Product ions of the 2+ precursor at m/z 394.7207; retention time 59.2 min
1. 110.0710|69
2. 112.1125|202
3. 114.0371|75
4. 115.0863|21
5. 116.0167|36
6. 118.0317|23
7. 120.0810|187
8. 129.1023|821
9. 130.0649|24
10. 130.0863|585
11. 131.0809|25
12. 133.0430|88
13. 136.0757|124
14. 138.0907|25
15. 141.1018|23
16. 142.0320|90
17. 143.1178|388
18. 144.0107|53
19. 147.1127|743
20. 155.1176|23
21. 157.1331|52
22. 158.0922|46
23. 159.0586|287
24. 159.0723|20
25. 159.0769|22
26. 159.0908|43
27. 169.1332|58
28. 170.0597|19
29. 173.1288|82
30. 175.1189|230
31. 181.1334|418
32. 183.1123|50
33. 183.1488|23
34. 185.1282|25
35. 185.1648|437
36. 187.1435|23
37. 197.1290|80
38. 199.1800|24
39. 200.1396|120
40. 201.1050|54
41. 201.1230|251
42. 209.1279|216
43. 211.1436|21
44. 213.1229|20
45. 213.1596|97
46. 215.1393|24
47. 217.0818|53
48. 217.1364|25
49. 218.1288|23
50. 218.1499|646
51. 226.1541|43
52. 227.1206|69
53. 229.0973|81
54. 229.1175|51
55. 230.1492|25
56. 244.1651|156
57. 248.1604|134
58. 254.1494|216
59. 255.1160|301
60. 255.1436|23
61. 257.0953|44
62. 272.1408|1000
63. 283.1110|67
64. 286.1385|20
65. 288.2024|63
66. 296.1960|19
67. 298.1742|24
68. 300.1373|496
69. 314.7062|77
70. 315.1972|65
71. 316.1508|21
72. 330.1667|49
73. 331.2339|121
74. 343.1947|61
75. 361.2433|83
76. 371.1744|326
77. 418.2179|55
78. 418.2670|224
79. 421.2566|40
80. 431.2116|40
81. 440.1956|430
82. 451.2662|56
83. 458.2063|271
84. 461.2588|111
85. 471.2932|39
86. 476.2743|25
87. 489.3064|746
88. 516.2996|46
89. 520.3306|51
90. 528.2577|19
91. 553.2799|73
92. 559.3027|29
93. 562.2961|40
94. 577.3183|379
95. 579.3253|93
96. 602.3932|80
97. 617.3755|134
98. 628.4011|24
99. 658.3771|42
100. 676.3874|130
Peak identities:
mz,ion
129.1023,y1-18
130.0863,y1-17
131.0809,int. AS-28
133.0430,Imm-C(cam)
147.1127,y1
157.1331,int. LA-28
159.0586,a1
159.0769,int. AS
185.1282,int. LA
200.1396,y2-18
201.1230,y2-17
218.1499,y2
272.1408,a2
300.1373,b2
331.2339,y3
343.1947,int. ASIA
371.1744,b3
418.2670,y4
440.1956,b4-18
458.2063,b4
471.2932,y5-18
489.3064,y5
553.2799,b5-18
602.3932,y6
Suggested sequence: (+26.02)-C(+57.02)LASIAK (confidence 0.80); alternatively another sequence or form (confidence 0.20)

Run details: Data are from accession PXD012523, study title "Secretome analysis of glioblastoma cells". Organism of origin: Homo sapiens. The study asks which proteins glioblastoma cells secrete under hypoxia in a PERK-dependent way. Conditioned serum-free media from LN308 cells were collected after 72 h under hypoxia or normoxia, with or without the PERK inhibitor GSK2606414, and analysed by label-free shotgun proteomics. Sample conditions: strain: LN308 glioblastoma cell line; material: conditioned medium (secretome); medium: serum-free DMEM; extract: ethanol-precipitated proteins, tryptic digest. Protease used: trypsin. Spectra from Q Exactive, fragmentation method HCD.